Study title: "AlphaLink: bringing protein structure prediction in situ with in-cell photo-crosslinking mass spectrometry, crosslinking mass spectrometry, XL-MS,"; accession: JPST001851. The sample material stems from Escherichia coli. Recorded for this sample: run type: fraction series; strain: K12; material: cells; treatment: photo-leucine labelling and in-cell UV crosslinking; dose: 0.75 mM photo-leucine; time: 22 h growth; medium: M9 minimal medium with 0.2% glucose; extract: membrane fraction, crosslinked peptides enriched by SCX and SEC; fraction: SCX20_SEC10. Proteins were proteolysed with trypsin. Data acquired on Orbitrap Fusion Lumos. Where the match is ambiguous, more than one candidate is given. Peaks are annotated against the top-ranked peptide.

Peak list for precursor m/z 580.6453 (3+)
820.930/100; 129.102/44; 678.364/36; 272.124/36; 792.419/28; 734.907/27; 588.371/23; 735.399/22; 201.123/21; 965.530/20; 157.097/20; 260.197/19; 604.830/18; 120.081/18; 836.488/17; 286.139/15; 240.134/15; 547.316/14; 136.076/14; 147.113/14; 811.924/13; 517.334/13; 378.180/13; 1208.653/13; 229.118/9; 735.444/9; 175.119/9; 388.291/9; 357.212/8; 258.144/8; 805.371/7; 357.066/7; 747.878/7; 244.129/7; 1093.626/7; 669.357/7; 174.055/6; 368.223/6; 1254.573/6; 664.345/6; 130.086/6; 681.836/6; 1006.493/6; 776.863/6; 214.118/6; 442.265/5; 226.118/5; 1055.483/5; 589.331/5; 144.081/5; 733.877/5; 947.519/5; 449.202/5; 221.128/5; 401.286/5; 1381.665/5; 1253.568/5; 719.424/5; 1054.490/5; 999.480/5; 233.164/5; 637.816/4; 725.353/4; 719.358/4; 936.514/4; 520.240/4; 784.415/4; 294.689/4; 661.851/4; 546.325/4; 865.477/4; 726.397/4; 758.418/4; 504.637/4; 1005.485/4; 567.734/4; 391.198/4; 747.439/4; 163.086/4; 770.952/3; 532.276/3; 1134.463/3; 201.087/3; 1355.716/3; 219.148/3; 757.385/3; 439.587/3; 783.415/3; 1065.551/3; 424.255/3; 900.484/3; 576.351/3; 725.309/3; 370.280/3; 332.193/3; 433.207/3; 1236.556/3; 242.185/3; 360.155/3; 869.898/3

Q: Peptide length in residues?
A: A total of 15 residues.

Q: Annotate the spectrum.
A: {"820.930": "y14^2+", "129.102": "a2", "678.364": "y11^2+", "272.124": "b3", "792.419": "y13^2+", "734.907": "y12^2+", "588.371": "y5", "201.123": "internal-DL-28", "965.530": "y8", "157.097": "b2", "260.197": "y2", "604.830": "y10^2+", "120.081": "imm(F)", "836.488": "y7", "286.139": "internal-GDL", "240.134": "internal-KE-18", "547.316": "y9^2+", "147.113": "y1", "811.924": "y14-18^2+", "517.334": "y4", "1208.653": "y10", "229.118": "internal-DL", "735.444": "y6", "388.291": "y3", "258.144": "internal-KE", "244.129": "a3", "1093.626": "y9", "669.357": "y11-18^2+", "368.223": "y6^2+", "130.086": "y1-17", "442.265": "internal-AEKL", "947.519": "y8-18", "449.202": "internal-ETFA", "520.240": "internal-FDKE", "294.689": "y5^2+", "726.397": "y12-17^2+", "1005.485": "b9", "391.198": "internal-FDK", "532.276": "b5", "201.087": "internal-AE", "1355.716": "y11", "757.385": "b7-18", "783.415": "y13-18^2+", "370.280": "y3-18", "433.207": "internal-GDLF", "242.185": "y2-18"}

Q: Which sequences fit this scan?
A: VGDLFDKETFAEKLK
P(correct): 99%

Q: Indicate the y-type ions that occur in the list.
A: y1, y2, y3, y4, y5, y6, y7, y8, y9, y10, y11, y12, y13 and y14.